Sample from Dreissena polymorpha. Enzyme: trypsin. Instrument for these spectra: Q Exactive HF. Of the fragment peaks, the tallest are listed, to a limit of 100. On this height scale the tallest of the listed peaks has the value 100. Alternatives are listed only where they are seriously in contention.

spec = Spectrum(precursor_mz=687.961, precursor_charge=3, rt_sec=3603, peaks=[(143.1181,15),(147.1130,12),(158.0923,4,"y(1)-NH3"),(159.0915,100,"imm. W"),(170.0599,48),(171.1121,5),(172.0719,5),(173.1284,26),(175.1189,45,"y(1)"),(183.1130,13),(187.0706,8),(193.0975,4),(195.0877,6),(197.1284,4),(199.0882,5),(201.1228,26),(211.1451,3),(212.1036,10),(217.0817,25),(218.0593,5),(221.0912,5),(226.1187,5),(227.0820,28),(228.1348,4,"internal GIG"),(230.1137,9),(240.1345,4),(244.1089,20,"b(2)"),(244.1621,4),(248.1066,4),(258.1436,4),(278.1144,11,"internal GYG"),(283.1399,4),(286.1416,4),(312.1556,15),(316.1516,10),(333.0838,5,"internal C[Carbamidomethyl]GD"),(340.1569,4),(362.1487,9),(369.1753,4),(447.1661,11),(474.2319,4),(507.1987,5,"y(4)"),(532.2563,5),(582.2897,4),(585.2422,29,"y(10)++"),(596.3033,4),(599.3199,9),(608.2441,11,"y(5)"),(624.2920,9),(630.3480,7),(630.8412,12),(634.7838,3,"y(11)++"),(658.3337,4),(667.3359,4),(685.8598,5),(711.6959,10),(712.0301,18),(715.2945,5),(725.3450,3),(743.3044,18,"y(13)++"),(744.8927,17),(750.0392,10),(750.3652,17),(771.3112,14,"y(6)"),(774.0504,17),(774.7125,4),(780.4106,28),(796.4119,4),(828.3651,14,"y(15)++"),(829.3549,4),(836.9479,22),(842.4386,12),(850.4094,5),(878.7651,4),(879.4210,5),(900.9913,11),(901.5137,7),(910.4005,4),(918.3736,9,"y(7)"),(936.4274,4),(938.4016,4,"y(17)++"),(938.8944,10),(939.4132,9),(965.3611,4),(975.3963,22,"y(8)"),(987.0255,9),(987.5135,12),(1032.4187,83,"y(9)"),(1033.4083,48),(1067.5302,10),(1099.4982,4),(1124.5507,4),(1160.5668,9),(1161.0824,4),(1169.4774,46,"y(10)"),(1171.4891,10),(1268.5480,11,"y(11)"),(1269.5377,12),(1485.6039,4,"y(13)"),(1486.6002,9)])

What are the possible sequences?
WGYGIGC[Carbamidomethyl]VHGGFYTC[Carbamidomethyl]GDR
Probability: 99%
Lower-ranked matches: none

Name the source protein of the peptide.
alpha-L-fucosidase (DPMN_120771, A0A9D4GP93), residues 256 to 273.